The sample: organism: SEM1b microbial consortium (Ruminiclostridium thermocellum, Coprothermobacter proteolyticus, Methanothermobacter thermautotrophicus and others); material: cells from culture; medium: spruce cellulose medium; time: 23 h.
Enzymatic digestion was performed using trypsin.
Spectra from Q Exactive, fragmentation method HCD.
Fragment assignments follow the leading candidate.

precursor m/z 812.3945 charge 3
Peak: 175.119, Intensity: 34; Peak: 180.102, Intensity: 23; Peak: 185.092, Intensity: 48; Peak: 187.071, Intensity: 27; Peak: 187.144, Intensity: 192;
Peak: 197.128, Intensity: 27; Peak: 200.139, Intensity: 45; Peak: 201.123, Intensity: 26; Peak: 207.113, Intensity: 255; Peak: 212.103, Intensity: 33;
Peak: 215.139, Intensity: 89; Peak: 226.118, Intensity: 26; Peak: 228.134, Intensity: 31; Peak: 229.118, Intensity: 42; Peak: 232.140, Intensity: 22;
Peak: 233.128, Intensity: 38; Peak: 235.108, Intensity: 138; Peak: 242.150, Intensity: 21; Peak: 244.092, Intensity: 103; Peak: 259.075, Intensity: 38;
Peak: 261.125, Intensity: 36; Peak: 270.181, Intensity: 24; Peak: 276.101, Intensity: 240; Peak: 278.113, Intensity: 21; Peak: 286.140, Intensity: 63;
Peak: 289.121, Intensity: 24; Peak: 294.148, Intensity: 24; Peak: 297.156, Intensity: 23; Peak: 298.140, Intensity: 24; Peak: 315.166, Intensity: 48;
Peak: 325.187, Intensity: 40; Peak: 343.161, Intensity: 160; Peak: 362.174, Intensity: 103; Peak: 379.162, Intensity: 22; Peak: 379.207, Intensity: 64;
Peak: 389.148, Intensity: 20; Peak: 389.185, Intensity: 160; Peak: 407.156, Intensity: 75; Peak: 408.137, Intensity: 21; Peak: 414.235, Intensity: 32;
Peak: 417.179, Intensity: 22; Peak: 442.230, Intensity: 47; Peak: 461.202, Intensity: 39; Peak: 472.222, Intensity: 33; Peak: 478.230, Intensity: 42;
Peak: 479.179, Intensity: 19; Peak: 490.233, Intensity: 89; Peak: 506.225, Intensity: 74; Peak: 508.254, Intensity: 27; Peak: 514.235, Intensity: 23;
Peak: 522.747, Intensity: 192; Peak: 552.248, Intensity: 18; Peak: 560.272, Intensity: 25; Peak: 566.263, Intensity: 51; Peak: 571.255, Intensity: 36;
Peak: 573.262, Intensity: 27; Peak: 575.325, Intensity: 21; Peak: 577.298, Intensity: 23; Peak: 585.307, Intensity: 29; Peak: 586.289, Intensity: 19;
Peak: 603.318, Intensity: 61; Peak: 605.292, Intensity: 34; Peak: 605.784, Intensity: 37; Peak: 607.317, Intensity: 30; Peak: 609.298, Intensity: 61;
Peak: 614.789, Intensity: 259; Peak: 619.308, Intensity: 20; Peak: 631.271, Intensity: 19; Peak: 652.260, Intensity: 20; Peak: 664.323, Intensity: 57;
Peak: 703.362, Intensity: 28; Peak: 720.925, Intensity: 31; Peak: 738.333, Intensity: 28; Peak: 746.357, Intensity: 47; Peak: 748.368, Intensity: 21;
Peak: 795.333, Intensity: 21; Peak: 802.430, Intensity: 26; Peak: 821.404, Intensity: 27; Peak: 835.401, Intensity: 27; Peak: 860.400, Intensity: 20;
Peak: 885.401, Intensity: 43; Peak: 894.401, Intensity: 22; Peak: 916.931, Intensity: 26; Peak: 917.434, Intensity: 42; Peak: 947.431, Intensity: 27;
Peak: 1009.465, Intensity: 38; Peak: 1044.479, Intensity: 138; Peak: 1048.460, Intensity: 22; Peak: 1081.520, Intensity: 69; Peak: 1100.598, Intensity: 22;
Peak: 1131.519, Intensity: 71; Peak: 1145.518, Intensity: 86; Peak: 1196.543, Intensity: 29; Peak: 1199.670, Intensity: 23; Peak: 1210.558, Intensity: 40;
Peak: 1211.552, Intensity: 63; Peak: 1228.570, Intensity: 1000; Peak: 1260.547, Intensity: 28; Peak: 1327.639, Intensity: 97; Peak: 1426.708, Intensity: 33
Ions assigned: {"175.119": "y1", "232.140": "y2", "379.207": "y3", "508.254": "y4", "609.298": "y5", "746.357": "y6", "860.400": "y7", "947.431": "y8", "1044.479": "y9", "522.747": "y9^2", "1131.519": "y10", "566.263": "y10^2", "1228.570": "y11", "614.789": "y11^2", "1327.639": "y12", "664.323": "y12^2", "1426.708": "y13", "835.401": "y16^2", "916.931": "y17^2", "215.139": "b2", "362.174": "b3", "490.233": "b4", "603.318": "b5", "1009.465": "b9", "514.235": "y9-17^2", "1210.558": "y11-18", "1211.552": "y11-17", "605.784": "y11-18^2", "197.128": "b2-18", "472.222": "b4-18", "585.307": "b5-18", "586.289": "b5-17", "748.368": "b6-18", "187.144": "a2", "575.325": "a5", "185.092": "int(PS)", "187.071": "int(GE)", "201.123": "int(EV-28)", "229.118": "int(EV)", "242.150": "int(QL)", "244.092": "int(GGE)", "261.125": "int(IM(ox))", "276.101": "int(M(ox)Q)", "278.113": "int(YGG)", "286.140": "int(GEV)", "343.161": "int(GGEV)", "389.185": "int(IM(ox)Q)", "407.156": "int(YGGE)", "552.248": "int(M(ox)QLY)", "917.434": "y17^2 iso1"}
Proposed sequence: TIM(ox)QLYGGEVVPSPSNHTEFGR [firm, 99%]
Elemental formula: C106H163N29O35S | Cleavages seen: 18 of 21 | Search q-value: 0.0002 | Protein: Tryptophan synthase beta chain 2 (trpB2, O27520) | Position in protein: 170-191 | Organism: Methanothermobacter thermautotrophicus | Order not shown by the fragments: T1-I2, G7-E9